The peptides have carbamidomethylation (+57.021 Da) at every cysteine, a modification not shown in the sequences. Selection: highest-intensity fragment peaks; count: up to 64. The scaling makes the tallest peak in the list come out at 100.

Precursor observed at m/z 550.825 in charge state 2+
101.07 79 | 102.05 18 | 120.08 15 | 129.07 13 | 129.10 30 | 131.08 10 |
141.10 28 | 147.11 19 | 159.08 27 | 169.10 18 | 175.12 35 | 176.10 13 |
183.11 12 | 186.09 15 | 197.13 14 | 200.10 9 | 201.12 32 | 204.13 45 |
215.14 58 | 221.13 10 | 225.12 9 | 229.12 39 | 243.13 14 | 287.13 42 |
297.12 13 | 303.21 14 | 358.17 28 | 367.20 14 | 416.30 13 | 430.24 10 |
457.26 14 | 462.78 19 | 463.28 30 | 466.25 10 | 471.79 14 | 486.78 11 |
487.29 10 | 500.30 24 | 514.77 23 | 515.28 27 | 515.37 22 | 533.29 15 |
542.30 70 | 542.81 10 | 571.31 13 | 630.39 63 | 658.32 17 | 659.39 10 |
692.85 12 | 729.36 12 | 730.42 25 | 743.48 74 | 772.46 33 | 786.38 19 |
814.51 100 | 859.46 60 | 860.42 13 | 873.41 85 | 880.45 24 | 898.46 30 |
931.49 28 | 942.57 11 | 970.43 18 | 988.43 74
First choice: TGQALDVIKR (99%)
Modifications: none
Bonds covered: 9 of 9
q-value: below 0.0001
Observed mass: 1099.635 Da
Order not fixed by the main ion series: none
Fragment annotation: 175.12 y1 | 303.21 y2 | 416.30 y3 | 515.37 y4 | 630.39 y5 | 743.48 y6 | 814.51 y7 | 942.57 y8 | 471.79 y8²⁺ | 500.30 y9²⁺ | 159.08 b2 | 287.13 b3 | 358.17 b4 | 462.78 y8-H2O²⁺ | 463.28 y8-NH3²⁺ | 131.08 a2 | 101.07 Imm-Q
Probable co-eluting peptide: IDSGAYQGYK (2+, m/z 551.26): 147.11 y1 | 229.12 b2 | 367.20 y3 | 658.32 y5 | 729.36 y6 | 786.38 y7 | 873.41 y8 | 988.43 y9

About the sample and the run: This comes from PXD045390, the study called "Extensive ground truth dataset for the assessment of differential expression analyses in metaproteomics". Proteolytic enzyme: trypsin. The measurements used Orbitrap Exploris 480 as the mass spectrometer and HCD for fragmentation.